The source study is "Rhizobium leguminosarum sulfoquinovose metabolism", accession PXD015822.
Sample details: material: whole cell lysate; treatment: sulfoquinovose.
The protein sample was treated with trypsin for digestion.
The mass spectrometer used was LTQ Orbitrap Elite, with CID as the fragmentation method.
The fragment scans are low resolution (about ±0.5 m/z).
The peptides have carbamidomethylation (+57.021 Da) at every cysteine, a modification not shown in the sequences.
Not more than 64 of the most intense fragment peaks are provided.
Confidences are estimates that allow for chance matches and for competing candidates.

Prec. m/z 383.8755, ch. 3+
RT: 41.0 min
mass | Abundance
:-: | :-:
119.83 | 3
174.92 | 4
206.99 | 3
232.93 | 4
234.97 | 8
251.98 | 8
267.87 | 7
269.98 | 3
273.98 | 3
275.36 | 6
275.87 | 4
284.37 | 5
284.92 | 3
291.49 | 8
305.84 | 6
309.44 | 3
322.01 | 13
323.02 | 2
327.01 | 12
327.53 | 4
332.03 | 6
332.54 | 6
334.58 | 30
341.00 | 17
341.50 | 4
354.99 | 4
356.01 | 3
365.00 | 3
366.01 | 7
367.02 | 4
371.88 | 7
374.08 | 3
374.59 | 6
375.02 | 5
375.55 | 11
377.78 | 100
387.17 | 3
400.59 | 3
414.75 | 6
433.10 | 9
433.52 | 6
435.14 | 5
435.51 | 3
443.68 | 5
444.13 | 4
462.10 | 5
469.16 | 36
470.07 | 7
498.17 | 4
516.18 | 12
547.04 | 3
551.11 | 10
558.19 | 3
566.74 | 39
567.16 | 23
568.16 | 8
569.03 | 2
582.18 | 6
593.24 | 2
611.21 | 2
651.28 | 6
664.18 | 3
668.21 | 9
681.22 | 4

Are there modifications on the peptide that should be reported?
No, there is none to report.

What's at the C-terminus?
It is arginine (R).

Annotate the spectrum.
174.92: y1
322.01: y2
469.16: y3
582.18: y4
291.49: y4 2+
433.10: y7 2+
681.22: b6
341.00: b6 2+
375.55: y6-H2O 2+
551.11: b5-NH3
377.78: parent-H2O 3+
470.07: y3 M+1

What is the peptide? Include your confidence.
{"QRPGELFFR": "firm"}

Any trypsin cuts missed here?
The peptide contains none.

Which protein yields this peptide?
Plasmid partitioning protein RepA (A4A59_31880, A0A154IBV0, Rhizobium leguminosarum), residues 224 to 232 (shared; other genes: 8).